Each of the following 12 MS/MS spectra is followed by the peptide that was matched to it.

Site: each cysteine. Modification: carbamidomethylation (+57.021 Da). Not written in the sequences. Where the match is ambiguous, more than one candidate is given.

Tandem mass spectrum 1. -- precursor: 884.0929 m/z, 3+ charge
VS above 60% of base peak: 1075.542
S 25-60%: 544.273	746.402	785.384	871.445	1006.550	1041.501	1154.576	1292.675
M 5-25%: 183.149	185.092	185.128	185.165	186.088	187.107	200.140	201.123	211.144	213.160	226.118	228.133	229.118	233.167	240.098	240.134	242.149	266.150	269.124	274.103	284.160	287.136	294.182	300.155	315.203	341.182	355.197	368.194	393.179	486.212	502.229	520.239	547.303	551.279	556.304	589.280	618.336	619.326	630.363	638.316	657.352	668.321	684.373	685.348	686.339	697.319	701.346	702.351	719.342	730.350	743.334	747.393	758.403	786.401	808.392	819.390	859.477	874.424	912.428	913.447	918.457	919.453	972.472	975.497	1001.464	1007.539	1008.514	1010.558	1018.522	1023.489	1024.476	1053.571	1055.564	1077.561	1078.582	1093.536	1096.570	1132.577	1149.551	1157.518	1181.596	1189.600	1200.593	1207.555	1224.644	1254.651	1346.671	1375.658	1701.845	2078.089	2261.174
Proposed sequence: ANTVYGLGFSTEQQLQQFSEQFK
Estimated probability: 90%
PTMs: none
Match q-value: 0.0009
Taxon: Danio rerio
Assignments: 1041.501: y8+; 785.384: y6+; 1154.576: y9+; 269.124: b3-H2O+; 287.136: b3+; 1024.476: y8-NH3+; 638.316: y5+; 294.182: y2+; 913.447: y7+; 368.194: b4-H2O+; 1023.489: y8-H2O+; 551.279: y4+; 702.351: b7-NH3+; 1093.536: b11-H2O+; 186.088: b2+

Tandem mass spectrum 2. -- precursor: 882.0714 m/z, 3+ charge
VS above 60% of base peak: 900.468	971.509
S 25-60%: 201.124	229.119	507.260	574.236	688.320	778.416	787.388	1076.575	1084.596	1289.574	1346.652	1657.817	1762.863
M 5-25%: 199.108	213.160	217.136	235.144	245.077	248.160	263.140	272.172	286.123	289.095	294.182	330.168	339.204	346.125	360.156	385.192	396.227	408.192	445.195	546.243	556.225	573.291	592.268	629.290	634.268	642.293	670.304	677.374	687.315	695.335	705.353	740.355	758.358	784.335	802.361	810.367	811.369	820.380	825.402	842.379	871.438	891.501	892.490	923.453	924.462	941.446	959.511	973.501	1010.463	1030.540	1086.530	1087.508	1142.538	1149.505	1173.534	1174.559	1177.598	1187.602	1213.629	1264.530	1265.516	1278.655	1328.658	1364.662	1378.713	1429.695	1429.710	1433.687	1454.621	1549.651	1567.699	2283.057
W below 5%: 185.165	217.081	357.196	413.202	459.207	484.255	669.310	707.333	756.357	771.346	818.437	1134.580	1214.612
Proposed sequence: TGPCFASVSNQMCQGQLTGIVCTK
Estimated probability: 90%
PTMs: only the fixed ones
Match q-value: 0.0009
Taxon: Danio rerio
Assignments: 778.416: y7+; 1076.575: y10+; 507.260: y4+; 1346.652: y12-H2O+; 677.374: y6+; 408.192: y3+; 820.380: b8+; 891.501: y8+; 1364.662: y12+; 634.268: b6+; 802.361: b8-H2O+; 248.160: y2+; 1149.505: b11+; 1187.602: y11-NH3+

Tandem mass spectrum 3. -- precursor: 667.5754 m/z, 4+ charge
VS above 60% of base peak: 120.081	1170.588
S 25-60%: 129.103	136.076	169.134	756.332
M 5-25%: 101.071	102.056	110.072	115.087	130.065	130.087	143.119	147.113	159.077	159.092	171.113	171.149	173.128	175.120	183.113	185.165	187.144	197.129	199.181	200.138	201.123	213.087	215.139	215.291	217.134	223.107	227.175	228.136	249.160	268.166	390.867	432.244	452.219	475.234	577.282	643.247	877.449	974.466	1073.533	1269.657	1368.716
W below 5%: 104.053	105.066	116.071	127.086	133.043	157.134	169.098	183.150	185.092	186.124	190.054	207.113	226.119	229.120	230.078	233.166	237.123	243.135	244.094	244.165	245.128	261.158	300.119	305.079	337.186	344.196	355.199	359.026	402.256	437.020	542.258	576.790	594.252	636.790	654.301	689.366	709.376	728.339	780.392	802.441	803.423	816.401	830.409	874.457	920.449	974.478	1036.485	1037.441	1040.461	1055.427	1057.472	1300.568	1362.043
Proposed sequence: FNDEHIPDSPFVVPVASPSDDARR
Estimated probability: 99%
PTMs: none
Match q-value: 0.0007
Taxon: Danio rerio
Assignments: 1170.588: y11+; 120.081: immonium F; 756.332: b6+; 175.120: y1+; 110.072: immonium H; 1073.533: y10+; 1368.716: y13+; 102.056: immonium E; 974.466: y9+; 1269.657: y12+; 452.219: y8++; 268.166: PVA internal; 577.282: y11-NH3++; 643.247: b5+; 390.867: y11+++; 1037.441: b9-H2O+; 728.339: a6+; 576.790: y11-H2O++; 344.196: PFV internal; 355.199: PVAS internal; 816.401: y7+; 300.119: PDS internal; 402.256: y3+

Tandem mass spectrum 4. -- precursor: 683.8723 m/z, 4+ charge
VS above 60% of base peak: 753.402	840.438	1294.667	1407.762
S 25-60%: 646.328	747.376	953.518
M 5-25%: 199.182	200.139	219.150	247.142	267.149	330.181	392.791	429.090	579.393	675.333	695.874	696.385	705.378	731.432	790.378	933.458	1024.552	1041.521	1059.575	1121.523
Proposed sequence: ELHWHPQIPGVLISTALSGFNIFR
Estimated probability: 90%
PTMs: none
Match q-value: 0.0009
Taxon: Danio rerio
Assignments: 840.438: y7+; 1407.762: b12+; 1294.667: b11+; 753.402: y6+; 953.518: y8+; 1024.552: y9+; 1041.521: b8+; 696.385: y5+; 695.874: b12-NH3++

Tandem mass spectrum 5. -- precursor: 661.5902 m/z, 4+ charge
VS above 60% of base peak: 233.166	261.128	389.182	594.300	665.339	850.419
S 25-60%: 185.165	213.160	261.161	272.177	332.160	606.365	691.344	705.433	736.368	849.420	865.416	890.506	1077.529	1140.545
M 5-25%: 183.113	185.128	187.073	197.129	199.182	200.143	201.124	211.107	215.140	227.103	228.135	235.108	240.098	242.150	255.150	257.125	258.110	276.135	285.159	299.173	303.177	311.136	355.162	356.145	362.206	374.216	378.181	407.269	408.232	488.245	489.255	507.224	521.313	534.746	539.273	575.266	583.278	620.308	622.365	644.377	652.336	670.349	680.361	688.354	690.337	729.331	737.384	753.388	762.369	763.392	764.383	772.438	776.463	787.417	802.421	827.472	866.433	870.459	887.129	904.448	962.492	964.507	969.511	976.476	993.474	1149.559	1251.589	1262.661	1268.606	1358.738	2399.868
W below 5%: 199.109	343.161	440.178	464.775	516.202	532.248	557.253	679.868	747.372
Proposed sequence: VLSTASEVLSFLQQFQEAAGYAQR
Estimated probability: 98%
PTMs: none
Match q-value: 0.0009
Taxon: Danio rerio
Assignments: 594.300: y5+; 665.339: y6+; 865.416: y8+; 185.165: a2+; 736.368: y7+; 1140.545: y10+; 1077.529: y19-H2O++; 213.160: b2+; 993.474: y9+; 688.354: b7+; 374.216: y3+; 670.349: b7-H2O+; 787.417: b8+; 1268.606: y11+; 1358.738: b13-NH3+; 969.511: b10-H2O+; 1251.589: y11-NH3+; 303.177: y2+; 532.248: QQFQ internal

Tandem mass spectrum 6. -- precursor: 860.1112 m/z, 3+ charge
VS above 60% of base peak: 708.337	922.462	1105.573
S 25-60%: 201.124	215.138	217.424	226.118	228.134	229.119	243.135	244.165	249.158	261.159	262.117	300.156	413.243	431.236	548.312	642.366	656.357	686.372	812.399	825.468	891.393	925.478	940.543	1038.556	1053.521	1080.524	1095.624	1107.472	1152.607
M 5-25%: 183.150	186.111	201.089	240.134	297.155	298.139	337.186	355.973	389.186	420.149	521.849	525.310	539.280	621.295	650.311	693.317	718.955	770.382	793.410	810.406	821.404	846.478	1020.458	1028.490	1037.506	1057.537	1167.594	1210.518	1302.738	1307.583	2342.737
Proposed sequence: FVGPLQPVSAVLESTMTLSCSLNK
Estimated probability: 90%
PTMs: only the fixed ones
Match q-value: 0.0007
Taxon: Danio rerio
Assignments: 708.337: y6+; 922.462: y8+; 1095.624: b11+; 1053.521: y9+; 642.366: b6+; 261.159: y2+; 821.404: y7+; 621.295: y5+

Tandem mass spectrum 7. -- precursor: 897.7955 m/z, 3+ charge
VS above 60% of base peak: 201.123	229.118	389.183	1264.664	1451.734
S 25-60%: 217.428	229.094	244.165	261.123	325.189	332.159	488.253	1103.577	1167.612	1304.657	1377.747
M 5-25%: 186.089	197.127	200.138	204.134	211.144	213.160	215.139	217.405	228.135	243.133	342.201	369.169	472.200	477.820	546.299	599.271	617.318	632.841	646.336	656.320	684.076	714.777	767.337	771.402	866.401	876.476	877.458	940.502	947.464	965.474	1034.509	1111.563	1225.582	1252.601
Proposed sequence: NNIDVFYFSTLIPLNVFFVEDGK
Estimated probability: 90%
PTMs: none
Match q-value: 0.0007
Taxon: Danio rerio
Assignments: 1264.664: y11+; 1167.612: y10+; 1377.747: y12+; 229.094: b2+; 866.401: b7+; 632.841: y11++; 204.134: y2+

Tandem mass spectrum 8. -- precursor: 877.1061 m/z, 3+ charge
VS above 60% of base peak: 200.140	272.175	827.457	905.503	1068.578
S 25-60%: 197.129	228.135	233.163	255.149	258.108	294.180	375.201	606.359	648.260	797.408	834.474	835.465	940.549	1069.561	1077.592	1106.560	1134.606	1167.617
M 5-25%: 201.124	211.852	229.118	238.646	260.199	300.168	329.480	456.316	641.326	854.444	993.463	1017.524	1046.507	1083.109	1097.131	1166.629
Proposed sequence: EAGGSYTPVLTEQEVYAEVAQLFK
Estimated probability: 90%
PTMs: none
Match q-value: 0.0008
Taxon: Danio rerio
Assignments: 1068.578: y9+; 905.503: y8+; 606.359: y5+; 834.474: y7+; 258.108: b3+; 648.260: b7-H2O+; 294.180: y2+

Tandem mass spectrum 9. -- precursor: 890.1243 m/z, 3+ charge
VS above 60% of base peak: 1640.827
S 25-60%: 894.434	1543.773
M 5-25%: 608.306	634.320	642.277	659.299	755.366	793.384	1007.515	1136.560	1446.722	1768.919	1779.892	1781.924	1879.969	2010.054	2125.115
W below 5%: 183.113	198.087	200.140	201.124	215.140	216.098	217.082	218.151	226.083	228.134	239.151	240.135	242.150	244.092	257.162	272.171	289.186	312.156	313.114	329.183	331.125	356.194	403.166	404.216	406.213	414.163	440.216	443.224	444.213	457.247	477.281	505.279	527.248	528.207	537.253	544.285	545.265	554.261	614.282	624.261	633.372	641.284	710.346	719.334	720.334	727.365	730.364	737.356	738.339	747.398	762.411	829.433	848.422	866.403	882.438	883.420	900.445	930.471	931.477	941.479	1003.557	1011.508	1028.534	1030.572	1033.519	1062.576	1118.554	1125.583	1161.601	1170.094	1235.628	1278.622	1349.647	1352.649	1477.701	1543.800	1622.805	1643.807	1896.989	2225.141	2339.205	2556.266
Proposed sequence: ISENTNLQKPPPNVEITGQGFDAAK
Estimated probability: 99%
PTMs: none
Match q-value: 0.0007
Taxon: Danio rerio
Assignments: 1640.827: y16+; 894.434: y9+; 1543.773: y15+; 1136.560: y11+; 793.384: y8+; 1007.515: y10+; 1446.722: y14+; 1768.919: y17+; 608.306: y6+; 634.320: PPPNVE internal; 659.299: b6+; 2010.054: y19+; 642.277: b6-NH3+; 755.366: b7-NH3+; 1879.969: y18-NH3+; 201.124: b2+; 883.420: b8-NH3+; 312.156: b3-H2O+; 505.279: PPPNV internal; 2225.141: y21+; 216.098: NT internal; 289.186: y3+; 1028.534: b9+; 1235.628: y12+; 1062.576: y20++; 1622.805: y16-H2O+; 641.284: b6-H2O+; 2339.205: y22+; 1896.989: y18+; 244.092: EN internal; 257.162: QK internal; 183.113: b2-H2O+; 444.213: b4+; 527.248: b5-H2O+; 545.265: b5+; 356.194: NLQ internal; 1118.554: y11-H2O+; 226.083: EN-H2O internal; 215.140: IT internal; 218.151: y2+; 331.125: SEN internal; 900.445: b8+; 228.134: NL internal; 198.087: NT-H2O internal; 882.438: b8-H2O+; 242.150: LQ internal; 217.082: SE internal; 404.216: y4+; 440.216: PNVE internal; 443.224: NTNL internal; 1011.508: b9-NH3+; 1349.647: y13+; 329.183: TNL internal; 1170.094: y22++; 719.334: y7-NH3+; 1161.601: y22-NH3++; 1125.583: b10+; 200.140: y2-H2O+; 313.114: SEN-H2O internal

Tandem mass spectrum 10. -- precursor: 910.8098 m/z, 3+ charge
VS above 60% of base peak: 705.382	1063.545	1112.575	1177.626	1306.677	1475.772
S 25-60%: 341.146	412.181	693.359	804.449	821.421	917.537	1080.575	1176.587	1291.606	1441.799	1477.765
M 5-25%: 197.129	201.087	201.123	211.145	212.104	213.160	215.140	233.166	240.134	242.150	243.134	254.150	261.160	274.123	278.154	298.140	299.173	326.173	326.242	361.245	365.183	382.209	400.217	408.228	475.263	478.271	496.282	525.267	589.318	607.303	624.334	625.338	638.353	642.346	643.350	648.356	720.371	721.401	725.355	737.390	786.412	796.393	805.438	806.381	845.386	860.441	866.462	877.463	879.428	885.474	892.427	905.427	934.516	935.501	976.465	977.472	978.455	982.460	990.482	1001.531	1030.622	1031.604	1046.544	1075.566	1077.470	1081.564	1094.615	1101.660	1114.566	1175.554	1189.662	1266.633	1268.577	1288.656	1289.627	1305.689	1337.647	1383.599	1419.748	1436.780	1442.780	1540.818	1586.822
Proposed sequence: LAVCTCTVAAELPNEALIVGTEGTIK
Estimated probability: 90%
PTMs: only the fixed ones
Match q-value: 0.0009
Taxon: Danio rerio
Assignments: 705.382: y7+; 804.449: y8+; 917.537: y9+; 1441.799: y14+; 1030.622: y10+; 905.427: b8+; 1289.627: b12+; 648.356: y6+; 721.401: y14++; 1101.660: y11+; 976.465: b9+; 201.123: y4-NH3++; 361.245: y3+

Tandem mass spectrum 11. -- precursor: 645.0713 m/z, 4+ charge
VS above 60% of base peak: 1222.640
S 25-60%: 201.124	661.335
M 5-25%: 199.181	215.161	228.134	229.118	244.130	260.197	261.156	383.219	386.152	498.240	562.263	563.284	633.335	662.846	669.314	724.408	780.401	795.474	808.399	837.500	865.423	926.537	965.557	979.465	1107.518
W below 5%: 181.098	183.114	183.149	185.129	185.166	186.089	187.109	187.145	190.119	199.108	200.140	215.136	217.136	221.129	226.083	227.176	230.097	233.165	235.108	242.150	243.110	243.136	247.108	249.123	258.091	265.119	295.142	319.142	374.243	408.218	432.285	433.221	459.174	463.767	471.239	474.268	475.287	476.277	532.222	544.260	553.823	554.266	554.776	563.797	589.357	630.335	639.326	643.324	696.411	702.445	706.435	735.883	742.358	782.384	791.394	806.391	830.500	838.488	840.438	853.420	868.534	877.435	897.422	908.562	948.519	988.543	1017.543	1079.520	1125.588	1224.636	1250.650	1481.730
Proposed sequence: RFEEVFGNQFTPCQLLLDHAR
Estimated probability: 99%
PTMs: only the fixed ones
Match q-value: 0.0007
Taxon: Danio rerio
Assignments: 1222.640: y10+; 661.335: b5+; 201.124: EV-CO internal; 808.399: b6+; 724.408: y6+; 562.263: b4+; 865.423: b7+; 979.465: b8+; 498.240: y4+; 383.219: y3+; 837.500: y7+; 965.557: y8+; 229.118: EV internal; 1107.518: b9+; 386.152: PCQ internal; 669.314: b11-H2O++; 199.181: LL-CO internal; 633.335: a5+; 791.394: y13-NH3++; 258.091: PC internal; 554.266: b9++; 643.324: b5-H2O+; 221.129: FT-CO internal; 735.883: y12++; 249.123: FT internal; 242.150: QL internal; 1125.588: y9+; 319.142: FGN internal; 243.110: NQ internal; 227.176: LL internal; 181.098: TP-H2O internal; 433.221: b3+; 408.218: y10+++; 230.097: PC-CO internal; 199.108: TP internal; 948.519: y8-NH3+

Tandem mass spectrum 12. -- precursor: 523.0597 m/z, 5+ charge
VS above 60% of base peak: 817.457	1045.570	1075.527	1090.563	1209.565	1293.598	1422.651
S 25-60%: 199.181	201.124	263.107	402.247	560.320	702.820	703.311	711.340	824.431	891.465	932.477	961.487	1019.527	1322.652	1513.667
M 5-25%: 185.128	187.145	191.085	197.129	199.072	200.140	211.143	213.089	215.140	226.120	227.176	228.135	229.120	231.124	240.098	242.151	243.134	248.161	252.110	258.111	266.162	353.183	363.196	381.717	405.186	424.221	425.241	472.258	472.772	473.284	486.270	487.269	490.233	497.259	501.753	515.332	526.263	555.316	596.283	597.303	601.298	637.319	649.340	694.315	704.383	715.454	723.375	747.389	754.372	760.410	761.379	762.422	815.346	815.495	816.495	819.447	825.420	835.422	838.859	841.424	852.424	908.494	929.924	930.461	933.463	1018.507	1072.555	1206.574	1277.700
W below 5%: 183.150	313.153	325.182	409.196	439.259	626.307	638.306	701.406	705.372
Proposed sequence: KHPQSALEQAVESMGGHLNAYTSR
Estimated probability: 99%
PTMs: none
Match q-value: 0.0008
Taxon: Danio rerio
Assignments: 1422.651: y13+; 1075.527: y10+; 1090.563: b10+; 1293.598: y12+; 1019.527: b9+; 891.465: b8+; 824.431: y7+; 711.340: y6+; 702.820: y13-H2O++; 961.487: y8+; 703.311: y13-NH3++; 1206.574: y11+; 526.263: y4+; 597.303: y5+; 363.196: y3+; 381.717: b7++; 1072.555: b10-H2O+; 266.162: b2+; 1018.507: y9+; 649.340: b6+; 762.422: b7+; 252.110: GGH internal; 694.315: y6-NH3+; 501.753: b9-NH3++; 313.153: PQS internal; 638.306: y12-H2O++

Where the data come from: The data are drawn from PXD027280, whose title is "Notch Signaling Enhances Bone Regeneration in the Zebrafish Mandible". Derived from Danio rerio. Cleavage enzyme: trypsin. Tandem mass spectra were obtained on Q Exactive HF. The software merged each recognised isotope cluster into one peak at charge 1.